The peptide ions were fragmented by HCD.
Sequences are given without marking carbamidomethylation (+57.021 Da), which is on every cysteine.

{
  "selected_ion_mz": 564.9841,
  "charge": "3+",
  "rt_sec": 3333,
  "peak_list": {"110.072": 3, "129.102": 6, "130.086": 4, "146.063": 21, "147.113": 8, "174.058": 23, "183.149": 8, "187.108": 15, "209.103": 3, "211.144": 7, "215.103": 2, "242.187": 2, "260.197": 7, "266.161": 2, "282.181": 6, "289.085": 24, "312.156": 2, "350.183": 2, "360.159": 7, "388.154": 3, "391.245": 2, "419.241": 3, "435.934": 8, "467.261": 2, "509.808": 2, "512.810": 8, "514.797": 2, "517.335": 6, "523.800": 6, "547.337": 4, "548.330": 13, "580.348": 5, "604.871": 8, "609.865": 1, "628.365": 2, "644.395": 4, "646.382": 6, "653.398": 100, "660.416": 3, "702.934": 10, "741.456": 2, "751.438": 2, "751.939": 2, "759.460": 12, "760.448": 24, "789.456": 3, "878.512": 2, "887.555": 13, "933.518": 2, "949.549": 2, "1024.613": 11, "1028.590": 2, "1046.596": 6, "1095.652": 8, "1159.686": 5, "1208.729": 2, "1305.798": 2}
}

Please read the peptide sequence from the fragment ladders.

Precursor at m/z 564.9841 and 3+, hence neutral mass 1691.930 Da.

y ions: C-terminus first, starting mass water plus a proton (19.018):
y1 147.113: +128.095 = K
y2 260.197: +113.084 = L/I
y? 517.335: +257.138 = possibly E + K, or R + T
y? 646.382: +129.047 = E
y? 759.460: +113.078 = L/I
y? 887.555: +128.095 = K
y? 1024.613: +137.058 = H
y? 1095.652: +71.039 = A
y? 1208.729: +113.077 = L/I
y? 1305.798: +97.069 = P
From the last y ion to the whole peptide (MH+): 387.14 = a gap (residues unknown)

b ions: N-terminus first, starting mass one proton (1.007):
b1 174.058: +173.051 = M with the terminal +42.01
b2 289.085: +115.027 = D
b3 388.154: +99.069 = V

What the steps support is [Acetyl]-MDVPLAHKLE<gap 257.138>LK; they leave the rest open. Mass does not tell L from I, so L stands for either.

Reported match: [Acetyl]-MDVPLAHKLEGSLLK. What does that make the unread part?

- GSL: calculated 257.138, observed 257.138
Calculated mass 1691.928 Da; observed 1691.930 Da.

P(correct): 99%
Annotation:
110.072  H immonium
129.102  y1-H2O
130.086  y1-NH3
146.063  a1
147.113  y1
174.058  b1
183.149  int(PL-CO)
187.108  int(DV-CO)
209.103  int(AH)
211.144  int(PL)
215.103  int(DV)
242.187  y2-H2O
260.197  y2
266.161  int(HK)
282.181  int(PLA)
289.085  b2
312.156  int(DVP)
360.159  a3
388.154  b3
419.241  int(PLAH)
435.934  y12^3+
512.810  y9^2+
517.335  y5
547.337  int(PLAHK)
548.330  y10^2+
604.871  y11^2+
628.365  y6-H2O
644.395  y12-H2O^2+
646.382  y6
653.398  y12^2+
660.416  int(PLAHKL)
702.934  y13^2+
741.456  y7-H2O
751.438  y14-H2O^2+
751.939  y14-NH3^2+
759.460  y7
760.448  y14^2+
887.555  y8
1024.613  y9
1095.652  y10
1208.729  y11
1305.798  y12